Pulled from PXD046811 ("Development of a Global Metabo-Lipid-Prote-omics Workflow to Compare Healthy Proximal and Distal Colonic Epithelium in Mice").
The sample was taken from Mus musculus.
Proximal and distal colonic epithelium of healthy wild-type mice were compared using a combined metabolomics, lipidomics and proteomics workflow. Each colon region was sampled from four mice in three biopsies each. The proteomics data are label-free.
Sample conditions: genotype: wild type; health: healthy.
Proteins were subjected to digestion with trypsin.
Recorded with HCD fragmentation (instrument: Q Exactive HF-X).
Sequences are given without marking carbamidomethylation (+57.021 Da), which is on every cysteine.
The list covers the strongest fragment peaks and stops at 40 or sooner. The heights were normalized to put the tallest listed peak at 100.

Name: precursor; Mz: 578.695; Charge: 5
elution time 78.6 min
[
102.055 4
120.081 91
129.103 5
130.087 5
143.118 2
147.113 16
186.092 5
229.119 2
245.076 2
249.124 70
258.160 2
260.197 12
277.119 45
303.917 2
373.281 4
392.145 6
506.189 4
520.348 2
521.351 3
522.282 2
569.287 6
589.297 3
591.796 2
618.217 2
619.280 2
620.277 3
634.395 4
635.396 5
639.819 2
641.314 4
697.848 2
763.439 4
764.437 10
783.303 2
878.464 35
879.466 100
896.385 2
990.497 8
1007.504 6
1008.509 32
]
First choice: WVGGKHPCFIIAEIGQNHQGDIDVAK (prob. 0.60)
Precursor neutral mass: 2888.439 Da
Fragment assignments: y1 = 147.11; y12^2 = 641.31; y13^2 = 697.85; b10^2 = 591.80; y1-H2O = 129.10; y1-NH3 = 130.09; b11-NH3^2 = 639.82; a2 = 258.16; imm E = 102.06; imm F = 120.08
Likely also present: FEDENFILK, charge 2, m/z 577.79; its peaks: y2 = 260.20; b2 = 277.12; y3 = 373.28; b3 = 392.15; y4 = 520.35; y5 = 634.40; y6 = 763.44; y7 = 878.46; y8 = 1007.50